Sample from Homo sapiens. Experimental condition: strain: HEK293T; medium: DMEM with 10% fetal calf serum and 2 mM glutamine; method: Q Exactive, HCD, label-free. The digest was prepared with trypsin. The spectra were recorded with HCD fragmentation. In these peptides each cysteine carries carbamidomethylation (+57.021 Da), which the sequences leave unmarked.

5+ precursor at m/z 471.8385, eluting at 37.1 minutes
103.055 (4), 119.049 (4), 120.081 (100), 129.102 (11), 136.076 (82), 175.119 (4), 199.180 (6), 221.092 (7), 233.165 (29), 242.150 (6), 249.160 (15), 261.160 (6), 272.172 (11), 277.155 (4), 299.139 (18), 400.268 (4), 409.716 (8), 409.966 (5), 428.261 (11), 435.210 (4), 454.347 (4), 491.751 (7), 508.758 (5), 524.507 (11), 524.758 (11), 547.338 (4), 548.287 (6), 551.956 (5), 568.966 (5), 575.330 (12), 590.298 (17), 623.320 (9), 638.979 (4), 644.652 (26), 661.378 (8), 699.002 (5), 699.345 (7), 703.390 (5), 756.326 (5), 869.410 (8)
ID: FLYYDEKKM(+15.99)ANFQNFKPR (secure, 99%)
Formula: C110H159N27O29S
Matched intensity: 63%
Bond coverage: 9 of 17
Protein match: Hypoxia-inducible factor 1-alpha inhibitor (HIF1AN, Q9NWT6)
Annotation: 175.119 y1, 272.172 y2, 400.268 y3, 547.338 y4, 661.378 y5, 551.956 y13+++, 590.298 y14+++, 644.652 y15+++, 699.002 y16+++, 261.160 b2, 233.165 a2, 249.160 int. LY-CO, 277.155 int. LY, 120.081 immonium F, 136.076 immonium Y